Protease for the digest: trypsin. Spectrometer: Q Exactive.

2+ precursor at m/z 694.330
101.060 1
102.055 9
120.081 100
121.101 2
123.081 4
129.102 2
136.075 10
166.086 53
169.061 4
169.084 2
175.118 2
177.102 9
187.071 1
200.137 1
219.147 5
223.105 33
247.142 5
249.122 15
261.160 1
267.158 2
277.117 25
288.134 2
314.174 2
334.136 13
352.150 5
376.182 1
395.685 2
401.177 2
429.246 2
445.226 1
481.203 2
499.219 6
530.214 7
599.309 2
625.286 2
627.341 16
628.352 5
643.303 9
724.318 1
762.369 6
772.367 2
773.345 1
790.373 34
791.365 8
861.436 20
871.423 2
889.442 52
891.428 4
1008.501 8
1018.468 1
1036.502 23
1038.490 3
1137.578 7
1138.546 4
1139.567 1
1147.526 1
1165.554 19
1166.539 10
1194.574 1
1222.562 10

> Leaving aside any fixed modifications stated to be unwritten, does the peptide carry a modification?
The answer is no.

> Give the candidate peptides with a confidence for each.
ERDELFVFEGF
Chance of being right: 99%

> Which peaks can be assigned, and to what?
  120.081 imm. F
  166.086 y_1
  889.442 b_7
  790.373 b_6
  223.105 y_2
  277.117 int. FE
  1036.502 b_8
  1165.554 b_9
  249.122 int. FE-28
  334.136 y_3-18
  1222.562 b_10
  102.055 a_1
  643.303 b_5
  530.214 b_4
  499.219 y_4
  219.147 int. FV-28
  352.150 y_3
  247.142 int. FV
  169.061 int. EG-18
  871.423 b_7-18
  395.685 b_6^2
  481.203 y_4-18
  625.286 b_5-18
  401.177 b_3
  772.367 b_6-18
  1194.574 a_10
  187.071 int. EG
  261.160 int. LF
  1147.526 b_9-18
  773.345 b_6-17
  445.226 b_7^2